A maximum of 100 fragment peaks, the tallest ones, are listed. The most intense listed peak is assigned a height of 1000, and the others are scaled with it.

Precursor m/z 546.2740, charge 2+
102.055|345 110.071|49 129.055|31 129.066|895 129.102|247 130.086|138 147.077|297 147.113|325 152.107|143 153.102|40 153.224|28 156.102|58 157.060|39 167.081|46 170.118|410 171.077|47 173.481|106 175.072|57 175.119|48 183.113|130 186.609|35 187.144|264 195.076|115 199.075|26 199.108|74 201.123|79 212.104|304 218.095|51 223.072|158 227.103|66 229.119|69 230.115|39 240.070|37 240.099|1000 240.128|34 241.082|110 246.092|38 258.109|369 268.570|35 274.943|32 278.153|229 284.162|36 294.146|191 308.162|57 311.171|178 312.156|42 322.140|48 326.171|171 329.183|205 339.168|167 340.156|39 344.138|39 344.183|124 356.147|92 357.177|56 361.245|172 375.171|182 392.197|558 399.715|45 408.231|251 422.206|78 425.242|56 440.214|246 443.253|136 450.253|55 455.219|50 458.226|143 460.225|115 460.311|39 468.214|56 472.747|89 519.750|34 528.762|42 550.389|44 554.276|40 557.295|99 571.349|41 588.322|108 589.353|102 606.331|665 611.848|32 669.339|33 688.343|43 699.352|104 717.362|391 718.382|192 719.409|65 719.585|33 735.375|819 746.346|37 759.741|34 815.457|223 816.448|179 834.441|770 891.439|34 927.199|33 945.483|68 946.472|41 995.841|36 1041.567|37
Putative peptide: EQVEK(+86.04)NMK
ID confidence: high, 90%
PTMs: hydroxyisobutyrylation on K5 | Molecular formula: C45H78N12O17S | Calculated monoisotopic mass: 1090.5329 Da | Precursor mass error: +0.5 ppm | Explained intensity: 56% | Bonds covered: 6 of 7 | Taxon: Mus musculus | Order taken from the database: E1-Q2
What each peak is:
b_2-H2O	240.099
y_5	735.375
y_6	834.441
y_4	606.331
y_3	392.197
y_5-H2O	717.362
b_2	258.109
a_1	102.055
y_1	147.113
y_1-H2O	129.102
internal EK(+86.04)N-H2O	440.214
y_2	278.153
a_3	329.183
y_3-NH3	375.171
internal EK(+86.04)-H2O	326.171
b_3-H2O	339.168
internal EK(+86.04)N	458.226
y_1-NH3	130.086
internal VEK(+86.04)	443.253
internal EK(+86.04)	344.183
internal K(+86.04)NM	460.225
b_2-NH3	241.082
y_4-H2O	588.322
internal VEK(+86.04)N	557.295
y_7-H2O(2+)	472.747
internal VE-CO	201.123
internal VE	229.119
y_7-NH3	945.483
b_3	357.177
b_4-H2O	468.214
internal VEK(+86.04)-H2O	425.242
internal NM-CO	218.095
b_3-NH3	340.156
a_2	230.115
internal NM	246.092

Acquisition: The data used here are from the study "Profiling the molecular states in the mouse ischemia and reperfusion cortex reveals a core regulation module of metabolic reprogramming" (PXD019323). Sample source (organism): Mus musculus. Protease used: trypsin. Instrument: Q Exactive Plus, HCD.